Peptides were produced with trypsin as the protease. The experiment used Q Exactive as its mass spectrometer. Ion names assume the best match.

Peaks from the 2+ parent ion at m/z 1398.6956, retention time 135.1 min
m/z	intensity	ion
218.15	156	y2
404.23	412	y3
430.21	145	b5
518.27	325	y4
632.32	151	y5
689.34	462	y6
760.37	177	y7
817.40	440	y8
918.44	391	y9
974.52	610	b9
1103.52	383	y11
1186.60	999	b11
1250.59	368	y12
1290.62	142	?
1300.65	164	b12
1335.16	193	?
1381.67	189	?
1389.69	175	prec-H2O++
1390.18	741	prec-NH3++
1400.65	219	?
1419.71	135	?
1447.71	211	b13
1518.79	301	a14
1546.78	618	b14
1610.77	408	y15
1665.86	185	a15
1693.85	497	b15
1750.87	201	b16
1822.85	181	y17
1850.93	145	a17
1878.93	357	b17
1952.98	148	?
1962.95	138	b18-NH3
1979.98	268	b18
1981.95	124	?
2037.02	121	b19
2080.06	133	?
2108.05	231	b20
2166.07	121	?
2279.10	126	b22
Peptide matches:
- AGPFGQLFRPDNFVFGQTGAGNNWAK, 99%
PTMs: none
Formula: C129H182N36O35
Precursor mass error: +7.1 ppm
Bonds covered: 16 of 25
From protein: Tubulin beta chain (A1YZ12)
Position in protein: 63-88
Neutral mass: 2795.377 Da
Order not fixed by the main ion series: A1-G5, Q6-R9, P10-D11, A25-K26